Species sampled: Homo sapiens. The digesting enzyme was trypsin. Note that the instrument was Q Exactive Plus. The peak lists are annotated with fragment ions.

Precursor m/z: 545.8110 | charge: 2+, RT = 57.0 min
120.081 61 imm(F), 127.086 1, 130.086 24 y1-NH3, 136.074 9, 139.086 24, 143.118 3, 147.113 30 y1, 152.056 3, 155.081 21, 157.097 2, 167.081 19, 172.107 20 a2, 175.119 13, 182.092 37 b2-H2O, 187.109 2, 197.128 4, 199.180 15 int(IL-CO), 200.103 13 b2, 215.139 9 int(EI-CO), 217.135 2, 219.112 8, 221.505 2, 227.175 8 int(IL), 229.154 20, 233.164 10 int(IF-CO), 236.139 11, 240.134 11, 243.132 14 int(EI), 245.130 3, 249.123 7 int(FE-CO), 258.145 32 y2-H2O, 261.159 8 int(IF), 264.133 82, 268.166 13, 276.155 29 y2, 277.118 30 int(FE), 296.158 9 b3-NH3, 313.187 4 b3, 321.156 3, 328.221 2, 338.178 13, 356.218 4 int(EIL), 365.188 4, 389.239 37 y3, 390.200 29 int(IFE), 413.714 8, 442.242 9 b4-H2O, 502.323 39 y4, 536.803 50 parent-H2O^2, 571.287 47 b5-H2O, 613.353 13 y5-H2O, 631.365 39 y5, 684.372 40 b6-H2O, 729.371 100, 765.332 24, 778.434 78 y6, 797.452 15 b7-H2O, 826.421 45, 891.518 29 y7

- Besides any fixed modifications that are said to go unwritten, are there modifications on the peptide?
  Nope.

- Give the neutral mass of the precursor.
  1089.607 Da. Working: subtract the proton mass 1.00728 from the m/z, then multiply by 2.

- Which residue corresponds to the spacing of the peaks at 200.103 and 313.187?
  The step is 113.084; leucine or isoleucine (L/I) has residue mass 113.084 and matches it.

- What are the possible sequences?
    QAIFEILEK, probability 0.99